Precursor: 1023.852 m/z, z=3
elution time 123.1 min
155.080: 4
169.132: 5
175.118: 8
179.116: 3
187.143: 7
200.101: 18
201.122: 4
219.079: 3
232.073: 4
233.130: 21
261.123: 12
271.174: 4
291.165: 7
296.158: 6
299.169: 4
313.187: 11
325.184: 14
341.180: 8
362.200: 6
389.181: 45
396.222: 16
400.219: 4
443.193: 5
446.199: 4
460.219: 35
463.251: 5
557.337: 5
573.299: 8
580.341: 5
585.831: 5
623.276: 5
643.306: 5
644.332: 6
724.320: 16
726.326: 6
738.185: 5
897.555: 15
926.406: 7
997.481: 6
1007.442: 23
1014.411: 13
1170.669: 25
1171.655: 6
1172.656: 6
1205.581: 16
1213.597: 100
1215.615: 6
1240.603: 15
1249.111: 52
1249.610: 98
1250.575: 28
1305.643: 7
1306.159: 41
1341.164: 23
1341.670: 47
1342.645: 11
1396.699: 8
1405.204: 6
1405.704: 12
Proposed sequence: M[Oxidation]LQAIAPSFNFSSSSISDGTDALRPATLR
Probability correct: 90%
Close rivals: n/a
Elemental formula: C132H213N37O45S
Calculated mass: 3068.5237 Da
Intensity explained: 71%
Cleavages seen: 11 of 28
Residues the ladder does not order: M1-L2, P7-D18, G19-D21, A22-R24, T27-L28
Fragment ions: 175.118 is y1, 200.101 is int QA, 201.122 is int SI, 233.130 is a2, 261.123 is b2, 271.174 is y2-NH3, 313.187 is int LQA, 325.184 is b3-CH4SO, 389.181 is b3, 396.222 is b4-CH4SO, 443.193 is b4-NH3, 446.199 is int PSFN, 460.219 is b4, 557.337 is y5, 573.299 is b5, 580.341 is b6-CH4SO, 585.831 is y11^2+, 644.332 is b6, 897.555 is y8, 1170.669 is y11, 1213.597 is y23^2+, 1240.603 is y24-NH3^2+, 1249.111 is y24^2+, 1249.610 is y24^2+ iso1, 1305.643 is b25^2+, 1341.164 is b26^2+, 1341.670 is b26^2+ iso1, 1396.699 is y27-NH3^2+, 1405.204 is y27^2+, 1405.704 is y27^2+ iso1

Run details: Digestion enzyme: trypsin. Measurements were performed with Q Exactive as the instrument.